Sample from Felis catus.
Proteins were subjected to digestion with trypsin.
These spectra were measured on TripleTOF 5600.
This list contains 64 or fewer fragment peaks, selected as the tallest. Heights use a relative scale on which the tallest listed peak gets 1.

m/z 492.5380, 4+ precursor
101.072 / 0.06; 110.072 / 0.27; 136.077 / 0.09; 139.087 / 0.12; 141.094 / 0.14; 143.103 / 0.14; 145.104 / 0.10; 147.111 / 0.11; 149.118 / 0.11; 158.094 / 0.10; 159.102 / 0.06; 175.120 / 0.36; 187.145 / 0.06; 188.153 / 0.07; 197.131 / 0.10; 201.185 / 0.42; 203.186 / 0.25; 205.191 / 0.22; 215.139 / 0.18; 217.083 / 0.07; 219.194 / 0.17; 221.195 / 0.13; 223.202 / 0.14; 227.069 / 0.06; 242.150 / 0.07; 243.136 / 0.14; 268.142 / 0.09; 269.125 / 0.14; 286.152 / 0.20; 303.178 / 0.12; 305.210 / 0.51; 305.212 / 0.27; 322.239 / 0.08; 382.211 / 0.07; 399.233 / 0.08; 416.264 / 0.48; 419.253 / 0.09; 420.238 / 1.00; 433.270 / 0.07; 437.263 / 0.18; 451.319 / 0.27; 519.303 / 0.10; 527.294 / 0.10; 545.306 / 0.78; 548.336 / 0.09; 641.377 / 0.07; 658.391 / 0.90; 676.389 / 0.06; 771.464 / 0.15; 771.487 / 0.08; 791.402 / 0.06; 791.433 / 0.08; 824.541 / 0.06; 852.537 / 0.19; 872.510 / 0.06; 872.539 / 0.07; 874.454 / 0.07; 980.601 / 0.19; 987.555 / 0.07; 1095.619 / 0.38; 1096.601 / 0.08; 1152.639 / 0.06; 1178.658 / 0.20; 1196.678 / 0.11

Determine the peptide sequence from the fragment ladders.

For the precursor at m/z 492.5380 in charge state 4+, the neutral mass is 1966.123 Da.

From the C-terminus, the y series, with water plus one proton (19.018) as its origin:
y1 175.120: +156.102 = R
y2 303.178: +128.058 = Q
y3 416.264: +113.086 = L/I
y4 545.306: +129.042 = E
y5 658.391: +113.085 = L/I
y6 771.464: +113.073 = L/I
y7 872.510: +101.046 = T
y8 987.555: +115.045 = D
Interval from the last y ion to the full peptide (MH+): 979.58 = an open gap

b series, read from the N-terminus, starting from a proton (1.007):
b1 420.238: +419.231 = D with the terminal +304.21
b2 852.537: +432.299 = K(+304.21)
b3 980.601: +128.064 = Q
b4 1095.619: +115.018 = D
b5 1196.678: +101.059 = T

The peptide matched here is (itraq8)-DK(itraq8)QDTLLELQR; its mass is calculated as 1966.131 Da. The steps do not tell L from I, so the letters chosen there are not shown by the ladders.

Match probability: 99%
Annotated peaks: 101.072 (imm(Q)), 158.094 (y1-NH3), 175.120 (y1), 187.145 (int. TL-CO), 215.139 (int. TL), 217.083 (int. DT), 242.150 (int. LQ), 243.136 (int. LE), 286.152 (y2-NH3), 303.178 (y2), 305.212 (whole tag), 399.233 (y3-NH3), 416.264 (y3), 420.238 (b1), 527.294 (y4-H2O), 545.306 (y4), 658.391 (y5), 771.464 (y6), 824.541 (a2), 852.537 (b2), 872.510 (y7), 980.601 (b3), 987.555 (y8), 1095.619 (b4), 1178.658 (b5-H2O), 1196.678 (b5)